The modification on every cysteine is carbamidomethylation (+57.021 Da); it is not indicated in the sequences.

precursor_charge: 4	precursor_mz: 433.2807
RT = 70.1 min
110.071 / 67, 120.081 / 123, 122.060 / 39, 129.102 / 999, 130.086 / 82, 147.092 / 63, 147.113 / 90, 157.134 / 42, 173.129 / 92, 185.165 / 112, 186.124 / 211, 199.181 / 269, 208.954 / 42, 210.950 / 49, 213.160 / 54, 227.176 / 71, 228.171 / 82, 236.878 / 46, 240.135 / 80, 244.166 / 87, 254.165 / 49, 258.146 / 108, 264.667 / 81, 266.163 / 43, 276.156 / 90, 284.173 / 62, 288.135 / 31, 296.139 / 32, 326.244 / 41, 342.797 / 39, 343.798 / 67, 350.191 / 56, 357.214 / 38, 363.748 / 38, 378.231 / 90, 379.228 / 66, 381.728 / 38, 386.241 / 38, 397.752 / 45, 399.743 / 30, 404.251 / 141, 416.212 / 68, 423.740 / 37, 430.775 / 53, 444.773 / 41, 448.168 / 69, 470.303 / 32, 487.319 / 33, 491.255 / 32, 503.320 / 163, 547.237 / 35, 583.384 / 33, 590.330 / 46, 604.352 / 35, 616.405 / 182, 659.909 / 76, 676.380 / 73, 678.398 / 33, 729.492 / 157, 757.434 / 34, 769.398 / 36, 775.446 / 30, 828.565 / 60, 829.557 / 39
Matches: {"LLGKGTFGKVILVKEK": "99%"}
Molecular formula: C82H144N20O20 | Calculated monoisotopic mass: 1729.0866 Da | Precursor error: +4.1 ppm | Share of listed intensity explained: 52% | Backbone bonds with an ion: 9 of 15 | Protein: RAC-alpha serine/threonine-protein kinase (AKT1, P31749) | Measured neutral mass: 1729.094 Da
Matched peaks: 120.081 -> F immonium, 129.102 -> y1-H2O, 130.086 -> y1-NH3, 147.113 -> y1, 199.181 -> a2, 227.176 -> b2, 258.146 -> y2-H2O, 276.156 -> y2, 326.244 -> VIL internal, 357.214 -> VKE internal, 386.241 -> y3-H2O, 404.251 -> y3, 503.320 -> y4, 616.405 -> y5, 659.909 -> y12 2+, 729.492 -> y6, 757.434 -> b8-NH3, 828.565 -> y7

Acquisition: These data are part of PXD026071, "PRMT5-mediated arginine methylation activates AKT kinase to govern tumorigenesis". The sample analysed here came from Homo sapiens. HA-AKT1 immunoprecipitated from transfected HEK293T cells, SDS-PAGE band excised, trypsin digested; EASY nLC 1200, C18 50 cm column, 180 min gradient; Orbitrap Fusion Lumos DDA with HCD; MaxQuant search. The proteins underwent trypsin digestion. Instrument used: Orbitrap Fusion Lumos. Fragmentation used: HCD.